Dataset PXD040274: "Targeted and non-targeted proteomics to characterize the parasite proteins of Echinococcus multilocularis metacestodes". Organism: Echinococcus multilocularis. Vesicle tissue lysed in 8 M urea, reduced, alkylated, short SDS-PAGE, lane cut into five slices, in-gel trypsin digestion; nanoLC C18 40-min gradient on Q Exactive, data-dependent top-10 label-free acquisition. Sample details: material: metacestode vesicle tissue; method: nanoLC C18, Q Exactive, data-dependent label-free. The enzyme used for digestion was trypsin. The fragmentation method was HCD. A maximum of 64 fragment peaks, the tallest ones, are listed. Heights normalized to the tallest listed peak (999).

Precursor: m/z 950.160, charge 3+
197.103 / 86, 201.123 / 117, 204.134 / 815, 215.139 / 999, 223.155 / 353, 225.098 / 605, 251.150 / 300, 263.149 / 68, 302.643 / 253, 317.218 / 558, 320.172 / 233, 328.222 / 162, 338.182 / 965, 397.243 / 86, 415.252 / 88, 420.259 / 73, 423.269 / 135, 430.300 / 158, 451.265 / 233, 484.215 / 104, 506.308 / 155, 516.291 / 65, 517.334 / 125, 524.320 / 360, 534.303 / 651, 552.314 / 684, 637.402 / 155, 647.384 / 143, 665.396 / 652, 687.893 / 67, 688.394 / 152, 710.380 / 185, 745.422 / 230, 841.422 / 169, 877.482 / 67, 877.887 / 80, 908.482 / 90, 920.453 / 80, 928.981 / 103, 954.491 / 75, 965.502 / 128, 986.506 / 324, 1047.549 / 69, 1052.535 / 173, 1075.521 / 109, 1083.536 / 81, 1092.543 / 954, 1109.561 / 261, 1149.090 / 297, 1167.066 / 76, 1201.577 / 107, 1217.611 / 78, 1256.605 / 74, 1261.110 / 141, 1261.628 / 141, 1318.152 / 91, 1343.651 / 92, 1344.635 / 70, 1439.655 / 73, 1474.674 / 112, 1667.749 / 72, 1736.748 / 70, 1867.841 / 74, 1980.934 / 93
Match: TIISHIPDDRLIMSFGSGYGGNSLLGK
How sure: 0.99
Mods: none; Explained intensity: 86%; Precursor neutral mass: 2847.458 Da; Stretches of unproven order: T1-I2, P7-D8, R10-I12, G21-N22, G26-K27
Fragment assignments: internal-SH-CO at 197.103 | internal-IS at 201.123 | y(2) at 204.134 | b(2) at 215.139 | internal-HI-CO at 223.155 | internal-SH at 225.098 | internal-HI at 251.150 | y(3) at 317.218 | internal-ISH-H2O at 320.172 | b(3) at 328.222 | internal-ISH at 338.182 | b(4)-H2O at 397.243 | b(4) at 415.252 | y(4) at 430.300 | internal-IISH at 451.265 | internal-PDDR at 484.215 | y(5) at 517.334 | a(5) at 524.320 | b(5)-H2O at 534.303 | b(5) at 552.314 | a(6) at 637.402 | b(6)-H2O at 647.384 | b(6) at 665.396 | b(12)(2+) at 687.893 | y(7) at 688.394 | internal-PDDRLI at 710.380 | y(8) at 745.422 | b(8) at 877.482 | y(9) at 908.482 | y(18)(2+) at 928.981 | y(10) at 965.502 | y(19)(2+) at 986.506 | y(11) at 1052.535 | y(21)-H2O(2+) at 1083.536 | y(21)(2+) at 1092.543 | y(12) at 1109.561 | y(22)(2+) at 1149.090 | b(23)-NH3(2+) at 1201.577 | y(23)(2+) at 1217.611 | y(13) at 1256.605 | y(24)(2+) at 1261.110 | y(14) at 1343.651 | y(15) at 1474.674